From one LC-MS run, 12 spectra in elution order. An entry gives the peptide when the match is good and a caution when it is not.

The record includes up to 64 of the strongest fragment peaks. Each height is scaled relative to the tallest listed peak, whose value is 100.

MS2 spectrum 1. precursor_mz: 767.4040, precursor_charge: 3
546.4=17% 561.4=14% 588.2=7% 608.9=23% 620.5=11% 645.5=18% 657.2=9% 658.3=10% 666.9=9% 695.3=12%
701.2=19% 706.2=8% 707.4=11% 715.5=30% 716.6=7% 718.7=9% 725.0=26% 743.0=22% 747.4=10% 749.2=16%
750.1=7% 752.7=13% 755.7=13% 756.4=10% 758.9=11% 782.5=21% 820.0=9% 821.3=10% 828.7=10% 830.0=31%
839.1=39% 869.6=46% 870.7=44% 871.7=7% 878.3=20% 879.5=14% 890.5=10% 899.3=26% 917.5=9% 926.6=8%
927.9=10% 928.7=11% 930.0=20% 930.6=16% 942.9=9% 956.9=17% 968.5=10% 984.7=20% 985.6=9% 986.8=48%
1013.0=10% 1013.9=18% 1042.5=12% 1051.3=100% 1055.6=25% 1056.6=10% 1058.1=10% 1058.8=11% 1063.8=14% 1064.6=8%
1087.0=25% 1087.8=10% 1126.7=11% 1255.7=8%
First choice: [Carbamidomethyl]-KFIDNELKEASVSHVEIER
Assignment confidence: 0.45
Competing matches: K[Carbamidomethyl]FIDNELKEASVSHVEIER 0.25
These differ only in where the modification sits.
Marked peaks, taking the likeliest candidate: 546.4 [y(4)] | 561.4 [b(4)] | 588.2 [b(9)(2+)] | 645.5 [y(5)] | 666.9 [b(11)(2+)] | 749.2 [y(13)(2+)] | 782.5 [y(6)] | 828.7 [b(14)(2+)] | 869.6 [y(7)] | 878.3 [b(15)(2+)] | 917.5 [b(7)] | 968.5 [y(8)] | 984.7 [y(17)(2+)] | 1055.6 [y(9)] | 1056.6 [y(9) isotope] | 1058.1 [y(18)(2+)] | 1063.8 [b(18)(2+)] | 1126.7 [y(10)] | 1255.7 [y(11)]

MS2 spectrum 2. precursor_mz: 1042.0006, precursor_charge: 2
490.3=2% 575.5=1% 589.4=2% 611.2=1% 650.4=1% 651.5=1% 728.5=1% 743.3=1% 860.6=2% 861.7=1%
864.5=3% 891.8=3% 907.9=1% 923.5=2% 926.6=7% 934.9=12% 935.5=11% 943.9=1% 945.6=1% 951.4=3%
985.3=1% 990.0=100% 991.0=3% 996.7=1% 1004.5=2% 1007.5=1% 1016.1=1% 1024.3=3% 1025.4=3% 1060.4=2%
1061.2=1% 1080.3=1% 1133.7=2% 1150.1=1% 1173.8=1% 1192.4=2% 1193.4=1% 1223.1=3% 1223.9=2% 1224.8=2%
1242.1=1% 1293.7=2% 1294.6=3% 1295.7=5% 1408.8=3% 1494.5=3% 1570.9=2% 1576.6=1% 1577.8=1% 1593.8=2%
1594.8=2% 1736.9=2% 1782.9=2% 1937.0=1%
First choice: DVPNSYIAYN[Deamidated]DQIVAANSK
Assignment confidence: 0.60
Competing matches: DVPN[Deamidated]SYIAYNDQIVAANSK 0.15; DVPNSYIAYNDQ[Deamidated]IVAANSK 0.05
These differ only in where the modification sits.
Marked peaks, taking the likeliest candidate: 490.3 [y(5)] | 860.6 [b(8)] | 861.7 [b(8) isotope] | 934.9 [y(17)(2+)] | 1060.4 [y(10)] | 1061.2 [y(10) isotope] | 1294.6 [y(12)] | 1494.5 [b(13)]

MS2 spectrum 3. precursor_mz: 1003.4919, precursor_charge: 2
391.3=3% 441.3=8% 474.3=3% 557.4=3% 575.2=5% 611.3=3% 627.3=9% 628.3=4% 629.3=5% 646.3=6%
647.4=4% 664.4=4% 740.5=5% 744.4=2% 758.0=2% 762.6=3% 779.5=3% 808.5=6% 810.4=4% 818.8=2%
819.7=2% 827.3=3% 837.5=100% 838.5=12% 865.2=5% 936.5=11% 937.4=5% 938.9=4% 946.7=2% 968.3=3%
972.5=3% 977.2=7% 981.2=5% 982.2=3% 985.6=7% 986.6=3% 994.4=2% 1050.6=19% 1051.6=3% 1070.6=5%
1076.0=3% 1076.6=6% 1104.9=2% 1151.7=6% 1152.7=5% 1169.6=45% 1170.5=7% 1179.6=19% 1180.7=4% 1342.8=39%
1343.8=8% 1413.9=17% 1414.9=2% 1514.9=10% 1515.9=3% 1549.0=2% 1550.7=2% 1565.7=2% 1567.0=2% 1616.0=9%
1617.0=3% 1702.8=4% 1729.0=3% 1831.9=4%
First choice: [Carbamidomethyl]-GYITTAYENVPLWHER
Assignment confidence: 0.85
Competing matches: none close
Marked peaks: 391.3 [b(3)] | 441.3 [y(3)] | 474.3 [b(4)-H2O] | 575.2 [b(5)-H2O] | 627.3 [y(4)] | 628.3 [y(4) isotope] | 664.4 [b(6)] | 740.5 [y(5)] | 808.5 [y(13)(2+)] | 827.3 [b(7)] | 837.5 [y(6)] | 838.5 [y(6) isotope] | 865.2 [y(14)(2+)] | 936.5 [y(7)] | 937.4 [y(7) isotope] | 1050.6 [y(8)] | 1051.6 [y(8) isotope] | 1070.6 [b(9)] | 1151.7 [b(10)-H2O] | 1169.6 [b(10)] | 1170.5 [b(10) isotope] | 1179.6 [y(9)] | 1180.7 [y(9) isotope] | 1342.8 [y(10)] | 1343.8 [y(10) isotope] | 1413.9 [y(11)] | 1414.9 [y(11) isotope] | 1514.9 [y(12)] | 1515.9 [y(12) isotope] | 1565.7 [b(13)] | 1616.0 [y(13)] | 1617.0 [y(13) isotope] | 1702.8 [b(14)] | 1729.0 [y(14)] | 1831.9 [b(15)]

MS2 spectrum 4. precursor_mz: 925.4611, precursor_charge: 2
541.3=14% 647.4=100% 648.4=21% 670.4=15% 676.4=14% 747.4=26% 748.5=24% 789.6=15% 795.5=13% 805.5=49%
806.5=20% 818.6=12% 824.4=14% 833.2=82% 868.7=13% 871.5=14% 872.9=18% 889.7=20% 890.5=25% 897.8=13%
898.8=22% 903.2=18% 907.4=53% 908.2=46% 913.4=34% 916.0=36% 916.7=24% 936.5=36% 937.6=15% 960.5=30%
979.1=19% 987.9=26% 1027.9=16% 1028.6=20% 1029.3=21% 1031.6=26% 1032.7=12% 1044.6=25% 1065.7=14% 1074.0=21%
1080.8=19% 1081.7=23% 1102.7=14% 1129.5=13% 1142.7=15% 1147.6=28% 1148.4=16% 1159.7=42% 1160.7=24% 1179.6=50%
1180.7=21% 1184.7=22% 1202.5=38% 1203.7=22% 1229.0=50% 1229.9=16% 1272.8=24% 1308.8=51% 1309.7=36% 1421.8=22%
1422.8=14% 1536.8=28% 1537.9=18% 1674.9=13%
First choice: AIKDIENEMGTPLFDR via the M+1 peak
Assignment confidence: 0.99
Competing matches: none close
Marked peaks: 541.3 [b(5)] | 647.4 [y(5)] | 648.4 [y(5) isotope] | 670.4 [b(6)] | 748.5 [y(6)] | 805.5 [y(7)] | 806.5 [y(7) isotope] | 833.2 [y(14)(2+)] | 889.7 [y(15)(2+)] | 913.4 [b(8)] | 916.0 [precursor-H2O(2+)] | 936.5 [y(8)] | 937.6 [y(8) isotope] | 1044.6 [b(9)] | 1065.7 [y(9)] | 1179.6 [y(10)] | 1180.7 [y(10) isotope] | 1184.7 [b(11)-H2O] | 1308.8 [y(11)] | 1309.7 [y(11) isotope] | 1421.8 [y(12)] | 1422.8 [y(12) isotope] | 1536.8 [y(13)] | 1537.9 [y(13) isotope] | 1674.9 [b(15)]

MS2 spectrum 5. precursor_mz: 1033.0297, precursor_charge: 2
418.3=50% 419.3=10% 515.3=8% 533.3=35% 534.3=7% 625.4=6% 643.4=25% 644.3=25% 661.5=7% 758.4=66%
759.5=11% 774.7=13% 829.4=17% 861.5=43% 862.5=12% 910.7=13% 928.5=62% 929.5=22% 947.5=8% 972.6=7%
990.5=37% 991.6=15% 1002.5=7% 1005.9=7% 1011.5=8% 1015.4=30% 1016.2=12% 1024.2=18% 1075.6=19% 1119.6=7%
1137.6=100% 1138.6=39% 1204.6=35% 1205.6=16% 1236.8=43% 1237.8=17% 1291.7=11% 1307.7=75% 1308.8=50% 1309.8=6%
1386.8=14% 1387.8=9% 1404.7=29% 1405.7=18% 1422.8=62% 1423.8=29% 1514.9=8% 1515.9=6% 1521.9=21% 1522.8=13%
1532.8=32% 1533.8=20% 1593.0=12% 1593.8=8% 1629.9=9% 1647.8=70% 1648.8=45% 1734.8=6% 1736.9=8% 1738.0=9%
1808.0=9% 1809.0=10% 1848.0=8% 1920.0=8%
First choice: KEAGSAVDAVFESIQN[Deamidated]SLAK
Assignment confidence: 0.98
Competing matches: none close
Marked peaks: 418.3 [y(4)] | 419.3 [y(4) isotope] | 515.3 [y(5)-H2O] | 533.3 [y(5)] | 534.3 [y(5) isotope] | 625.4 [b(7)-H2O] | 643.4 [b(7)] | 644.3 [y(6)-NH3] | 661.5 [y(6)] | 758.4 [b(8)] | 759.5 [b(8) isotope] | 829.4 [b(9)] | 861.5 [y(8)] | 862.5 [y(8) isotope] | 928.5 [b(10)] | 929.5 [b(10) isotope] | 972.6 [y(9)-H2O] | 990.5 [y(9)] | 991.6 [y(9) isotope] | 1024.2 [precursor-H2O(2+)] | 1075.6 [b(11)] | 1119.6 [y(10)-H2O] | 1137.6 [y(10)] | 1138.6 [y(10) isotope] | 1204.6 [b(12)] | 1205.6 [b(12) isotope] | 1236.8 [y(11)] | 1237.8 [y(11) isotope] | 1291.7 [b(13)] | 1307.7 [y(12)] | 1308.8 [y(12) isotope] | 1386.8 [b(14)-H2O] | 1387.8 [b(14)-H2O isotope] | 1404.7 [b(14)] | 1422.8 [y(13)] | 1423.8 [y(13) isotope] | 1514.9 [b(15)-H2O] | 1521.9 [y(14)] | 1522.8 [y(14) isotope] | 1532.8 [b(15)] | 1533.8 [b(15) isotope] | 1593.0 [y(15)] | 1593.8 [y(15) isotope] | 1629.9 [b(16)-H2O] | 1647.8 [b(16)] | 1648.8 [b(16) isotope] | 1734.8 [b(17)] | 1736.9 [y(17)] | 1738.0 [y(17) isotope] | 1808.0 [y(18)] | 1809.0 [y(18) isotope] | 1848.0 [b(18)] | 1920.0 [y(19)-NH3]

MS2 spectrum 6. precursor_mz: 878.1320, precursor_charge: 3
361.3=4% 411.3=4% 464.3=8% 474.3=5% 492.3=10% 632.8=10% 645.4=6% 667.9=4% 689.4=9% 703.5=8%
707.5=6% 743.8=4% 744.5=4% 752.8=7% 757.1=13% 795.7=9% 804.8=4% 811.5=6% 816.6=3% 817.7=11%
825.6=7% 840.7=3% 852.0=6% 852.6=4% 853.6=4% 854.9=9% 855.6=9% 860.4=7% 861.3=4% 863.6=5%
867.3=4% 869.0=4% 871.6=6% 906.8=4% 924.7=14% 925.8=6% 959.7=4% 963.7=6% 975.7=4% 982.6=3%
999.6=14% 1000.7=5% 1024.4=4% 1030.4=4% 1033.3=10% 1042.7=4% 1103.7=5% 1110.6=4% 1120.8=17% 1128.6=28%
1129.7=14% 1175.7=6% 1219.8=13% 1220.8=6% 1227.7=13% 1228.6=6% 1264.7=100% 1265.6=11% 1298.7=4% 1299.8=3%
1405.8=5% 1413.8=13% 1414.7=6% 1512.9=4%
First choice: LGLGNIDKLPVVN[Deamidated]AVEQPEAYYTK
Assignment confidence: 0.98
Competing matches: none close
Marked peaks: 411.3 [y(3)] | 645.4 [y(5)] | 667.9 [b(13)(2+)] | 689.4 [y(18)(3+)] | 703.5 [b(14)(2+)] | 707.5 [y(12)(2+)] | 757.1 [y(13)(2+)] | 811.5 [b(8)] | 817.7 [b(16)(2+)] | 853.6 [y(7)-H2O] | 854.9 [y(15)(2+)] | 871.6 [y(7)] | 924.7 [b(9)] | 925.8 [b(9) isotope] | 975.7 [y(17)(2+)] | 982.6 [y(8)-NH3] | 999.6 [y(8)] | 1000.7 [y(8) isotope] | 1033.3 [y(18)(2+)] | 1103.7 [b(11)-NH3] | 1110.6 [y(9)-H2O] | 1120.8 [b(11)] | 1128.6 [y(9)] | 1129.7 [y(9) isotope] | 1219.8 [b(12)] | 1220.8 [b(12) isotope] | 1227.7 [y(10)] | 1228.6 [y(10) isotope] | 1298.7 [y(11)] | 1299.8 [y(11) isotope] | 1405.8 [b(14)] | 1413.8 [y(12)] | 1414.7 [y(12) isotope] | 1512.9 [y(13)]

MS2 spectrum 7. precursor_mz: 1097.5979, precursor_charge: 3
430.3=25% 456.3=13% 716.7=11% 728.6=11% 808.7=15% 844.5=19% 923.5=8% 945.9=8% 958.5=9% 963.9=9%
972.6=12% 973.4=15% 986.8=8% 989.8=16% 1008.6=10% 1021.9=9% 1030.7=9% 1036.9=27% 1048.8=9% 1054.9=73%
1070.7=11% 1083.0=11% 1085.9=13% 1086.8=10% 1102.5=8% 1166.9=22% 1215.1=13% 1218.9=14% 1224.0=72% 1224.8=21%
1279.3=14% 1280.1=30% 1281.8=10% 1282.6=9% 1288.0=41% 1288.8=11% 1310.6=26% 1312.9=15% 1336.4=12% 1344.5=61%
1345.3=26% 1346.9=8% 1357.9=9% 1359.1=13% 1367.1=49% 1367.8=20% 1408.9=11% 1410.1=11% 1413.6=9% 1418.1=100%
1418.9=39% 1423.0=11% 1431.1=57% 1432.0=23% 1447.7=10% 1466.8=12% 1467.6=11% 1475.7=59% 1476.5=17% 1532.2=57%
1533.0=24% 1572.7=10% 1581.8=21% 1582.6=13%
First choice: KVIDFLQNEMGATN[Deamidated]IRFPETSGIGIKPVSK
Assignment confidence: 0.85
Competing matches: none close
Marked peaks: 430.3 [y(4)] | 456.3 [b(4)] | 728.6 [y(7)] | 808.7 [y(15)(2+)] | 844.5 [b(7)] | 958.5 [b(8)] | 973.4 [y(18)(2+)] | 1008.6 [y(19)(2+)] | 1054.9 [y(29)(3+)] | 1102.5 [y(21)(2+)] | 1224.0 [y(23)(2+)] | 1288.0 [y(24)(2+)] | 1310.6 [b(24)(2+)] | 1312.9 [y(13)] | 1344.5 [y(25)(2+)] | 1367.1 [b(25)(2+)] | 1418.1 [y(26)(2+)] | 1431.1 [b(26)(2+)] | 1447.7 [b(13)] | 1475.7 [y(27)(2+)] | 1532.2 [y(28)(2+)] | 1572.7 [b(29)(2+) or y(29)-H2O(2+)] | 1581.8 [y(29)(2+)]

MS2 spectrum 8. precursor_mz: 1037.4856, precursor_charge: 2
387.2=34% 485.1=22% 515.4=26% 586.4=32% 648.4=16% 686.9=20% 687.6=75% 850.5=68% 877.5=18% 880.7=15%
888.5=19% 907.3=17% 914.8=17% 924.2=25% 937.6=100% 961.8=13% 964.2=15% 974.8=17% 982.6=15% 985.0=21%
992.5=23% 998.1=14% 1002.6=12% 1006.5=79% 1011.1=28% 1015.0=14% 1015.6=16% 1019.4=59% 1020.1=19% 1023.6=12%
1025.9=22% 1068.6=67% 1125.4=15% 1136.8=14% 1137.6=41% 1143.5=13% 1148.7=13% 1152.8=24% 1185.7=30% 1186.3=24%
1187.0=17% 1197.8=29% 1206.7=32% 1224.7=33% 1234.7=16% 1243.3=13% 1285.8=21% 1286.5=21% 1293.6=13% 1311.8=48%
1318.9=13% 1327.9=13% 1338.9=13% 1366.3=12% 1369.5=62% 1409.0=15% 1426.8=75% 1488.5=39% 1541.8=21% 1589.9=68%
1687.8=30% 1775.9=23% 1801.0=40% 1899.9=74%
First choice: [Carbamidomethyl]-VAAWYDNEMSYTAQLVR
Assignment confidence: 0.75
Competing matches: none close
Marked peaks: 387.2 [y(3)] | 485.1 [b(4)] | 515.4 [y(4)] | 586.4 [y(5)] | 648.4 [b(5)] | 687.6 [y(6)] | 850.5 [y(7)] | 877.5 [b(7)] | 888.5 [y(14)(2+)] | 924.2 [y(15)(2+)] | 937.6 [y(8)] | 1006.5 [b(8)] | 1068.6 [y(9)] | 1137.6 [b(9)] | 1197.8 [y(10)] | 1206.7 [b(10)-H2O] | 1224.7 [b(10)] | 1311.8 [y(11)] | 1369.5 [b(11)-H2O] | 1426.8 [y(12)] | 1488.5 [b(12)] | 1541.8 [b(13)-H2O] | 1589.9 [y(13)] | 1687.8 [b(14)] | 1775.9 [y(14)] | 1801.0 [b(15)] | 1899.9 [b(16)]

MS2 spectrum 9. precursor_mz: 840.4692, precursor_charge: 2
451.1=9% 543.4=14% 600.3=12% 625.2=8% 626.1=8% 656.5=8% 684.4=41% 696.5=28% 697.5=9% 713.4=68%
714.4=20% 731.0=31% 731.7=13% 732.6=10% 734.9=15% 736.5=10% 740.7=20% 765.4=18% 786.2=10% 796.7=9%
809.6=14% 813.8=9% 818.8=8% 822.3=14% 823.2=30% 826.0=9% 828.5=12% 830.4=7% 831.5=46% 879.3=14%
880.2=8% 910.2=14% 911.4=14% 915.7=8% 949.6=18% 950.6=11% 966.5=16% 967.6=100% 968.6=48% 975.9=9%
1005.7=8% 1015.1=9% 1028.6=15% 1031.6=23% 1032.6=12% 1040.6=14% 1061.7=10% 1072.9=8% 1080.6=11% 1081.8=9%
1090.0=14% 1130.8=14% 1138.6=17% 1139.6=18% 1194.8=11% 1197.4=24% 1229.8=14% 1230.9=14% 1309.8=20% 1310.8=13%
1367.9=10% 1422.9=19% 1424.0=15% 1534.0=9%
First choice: [Carbamidomethyl]-VTIDNIGTLTTYIAK
Assignment confidence: 0.65
Competing matches: none close
Marked peaks: 600.3 [b(5)] | 696.5 [y(6)] | 697.5 [y(6) isotope] | 713.4 [b(6)] | 714.4 [b(6) isotope] | 809.6 [y(7)] | 831.5 [precursor-H2O(2+)] | 949.6 [y(9)-H2O] | 966.5 [b(9)-H2O] | 967.6 [y(9)] | 968.6 [y(9) isotope] | 1080.6 [y(10)] | 1081.8 [y(10) isotope] | 1194.8 [y(11)] | 1309.8 [y(12)] | 1310.8 [y(12) isotope] | 1422.9 [y(13)] | 1424.0 [y(13) isotope] | 1534.0 [b(14)]

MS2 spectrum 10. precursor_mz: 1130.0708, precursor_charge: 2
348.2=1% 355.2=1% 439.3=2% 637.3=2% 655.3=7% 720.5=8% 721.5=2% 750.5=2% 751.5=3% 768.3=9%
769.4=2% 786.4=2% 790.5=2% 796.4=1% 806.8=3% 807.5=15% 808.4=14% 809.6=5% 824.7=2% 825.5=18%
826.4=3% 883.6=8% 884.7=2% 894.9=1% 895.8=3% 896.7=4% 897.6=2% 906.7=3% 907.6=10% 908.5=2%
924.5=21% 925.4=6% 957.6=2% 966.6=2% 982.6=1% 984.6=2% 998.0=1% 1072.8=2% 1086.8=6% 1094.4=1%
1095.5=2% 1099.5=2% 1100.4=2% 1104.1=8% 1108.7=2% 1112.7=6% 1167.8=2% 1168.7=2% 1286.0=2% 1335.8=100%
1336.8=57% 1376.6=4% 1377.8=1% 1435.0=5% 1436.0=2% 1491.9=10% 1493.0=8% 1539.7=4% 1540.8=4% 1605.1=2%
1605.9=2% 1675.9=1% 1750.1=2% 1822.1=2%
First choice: [Carbamidomethyl]-SYFEALGVPAGQVYPIAYEK
Assignment confidence: 0.55
Competing matches: SYFE[Carbamidomethyl]ALGVPAGQVYPIAYEK 0.10
These differ only in where the modification sits.
Marked peaks, taking the likeliest candidate: 439.3 [y(3)] | 655.3 [b(5)] | 720.5 [y(6)] | 721.5 [y(6) isotope] | 751.5 [b(6)-NH3] | 768.3 [b(6)] | 769.4 [b(6) isotope] | 807.5 [b(7)-H2O] | 825.5 [b(7)] | 826.4 [b(7) isotope] | 883.6 [y(7)] | 884.7 [y(7) isotope] | 896.7 [a(8)] | 906.7 [b(8)-H2O] | 907.6 [b(8)-NH3] | 908.5 [b(8)-NH3 isotope] | 924.5 [b(8)] | 925.4 [b(8) isotope] | 982.6 [y(8)] | 1335.8 [y(12)] | 1336.8 [y(12) isotope] | 1376.6 [b(13)] | 1377.8 [b(13) isotope] | 1435.0 [y(13)] | 1436.0 [y(13) isotope] | 1491.9 [y(14)] | 1493.0 [y(14) isotope] | 1539.7 [b(14)] | 1540.8 [b(14) isotope] | 1605.1 [y(15)] | 1605.9 [y(15) isotope]

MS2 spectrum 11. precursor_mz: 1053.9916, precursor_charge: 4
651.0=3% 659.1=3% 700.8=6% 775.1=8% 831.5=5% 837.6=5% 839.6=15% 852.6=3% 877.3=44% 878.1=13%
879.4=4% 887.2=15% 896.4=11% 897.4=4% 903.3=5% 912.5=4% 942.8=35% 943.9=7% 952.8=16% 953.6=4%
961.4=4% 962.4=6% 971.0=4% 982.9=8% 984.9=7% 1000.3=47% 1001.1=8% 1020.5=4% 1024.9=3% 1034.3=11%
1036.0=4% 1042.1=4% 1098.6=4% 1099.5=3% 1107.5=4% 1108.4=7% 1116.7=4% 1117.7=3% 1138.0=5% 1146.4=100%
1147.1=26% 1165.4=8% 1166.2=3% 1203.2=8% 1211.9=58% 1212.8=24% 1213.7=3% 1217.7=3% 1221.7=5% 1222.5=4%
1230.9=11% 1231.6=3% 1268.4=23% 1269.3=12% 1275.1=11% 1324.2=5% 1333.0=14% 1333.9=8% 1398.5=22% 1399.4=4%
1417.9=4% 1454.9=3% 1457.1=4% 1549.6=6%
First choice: EADNTEKQTVTSLMEIMYEDMPQN[Deamidated]LAEQYEIYKEK
Assignment confidence: 0.55
Competing matches: EADNTEKQTVTSLMEIMYEDMPQ[Deamidated]NLAEQYEIYKEK 0.15; EADNTEKQTVTSLMEIMYEDMPQNLAEQYEIYKEK via the M+1 peak 0.10; EADNTEKQTVTSLMEIMYEDMPQNLAEQ[Deamidated]YEIYKEK 0.10
Deamidation and a 13C precursor both add about 1 Da.
Marked peaks, taking the likeliest candidate: 839.6 [b(15)(2+)] | 877.3 [y(14)(2+)] | 896.4 [b(16)(2+)] | 942.8 [y(15)(2+)] | 961.4 [b(17)(2+)] | 1000.3 [y(16)(2+) or b(9)-NH3] | 1107.5 [b(19)(2+)] | 1116.7 [b(10)] | 1146.4 [y(18)(2+)] | 1165.4 [b(20)(2+)] | 1211.9 [y(19)(2+)] | 1217.7 [b(11)] | 1230.9 [b(21)(2+)] | 1268.4 [y(20)(2+)] | 1333.0 [y(21)(2+)] | 1398.5 [y(22)(2+)] | 1457.1 [b(25)(2+)]

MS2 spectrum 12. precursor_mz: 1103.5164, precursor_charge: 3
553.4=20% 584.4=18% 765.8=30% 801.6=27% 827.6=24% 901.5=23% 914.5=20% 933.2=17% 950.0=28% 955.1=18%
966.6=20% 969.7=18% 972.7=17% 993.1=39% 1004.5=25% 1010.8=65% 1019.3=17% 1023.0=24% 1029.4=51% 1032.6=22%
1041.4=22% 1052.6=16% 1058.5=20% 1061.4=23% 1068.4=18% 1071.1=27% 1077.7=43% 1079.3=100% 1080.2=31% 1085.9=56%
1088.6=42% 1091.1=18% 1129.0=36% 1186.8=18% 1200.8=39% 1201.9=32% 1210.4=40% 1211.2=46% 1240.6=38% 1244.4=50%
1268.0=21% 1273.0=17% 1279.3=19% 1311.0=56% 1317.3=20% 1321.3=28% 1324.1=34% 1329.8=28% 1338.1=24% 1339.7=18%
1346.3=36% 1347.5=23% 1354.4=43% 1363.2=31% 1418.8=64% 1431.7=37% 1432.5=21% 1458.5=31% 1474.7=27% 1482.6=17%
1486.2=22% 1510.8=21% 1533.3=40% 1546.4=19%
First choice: not identified

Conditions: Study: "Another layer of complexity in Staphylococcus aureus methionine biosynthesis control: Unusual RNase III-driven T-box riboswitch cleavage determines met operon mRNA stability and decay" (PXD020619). Sample: Staphylococcus aureus subsp. aureus str. Newman. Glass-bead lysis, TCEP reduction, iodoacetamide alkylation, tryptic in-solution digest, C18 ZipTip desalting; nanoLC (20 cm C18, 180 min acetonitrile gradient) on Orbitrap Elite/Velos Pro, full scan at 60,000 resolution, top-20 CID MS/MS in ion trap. The sample: strain: Newman; material: cells; medium: chemically defined medium without methionine; treatment: methionine addition after methionine deprivation; dose: 10 mM methionine; time: 240 min after methionine addition; method: Orbitrap Elite, label-free. Enzymatic digestion was performed using trypsin. Fragmentation = CID. Low-resolution MS/MS; allow 0.5 m/z on fragment masses.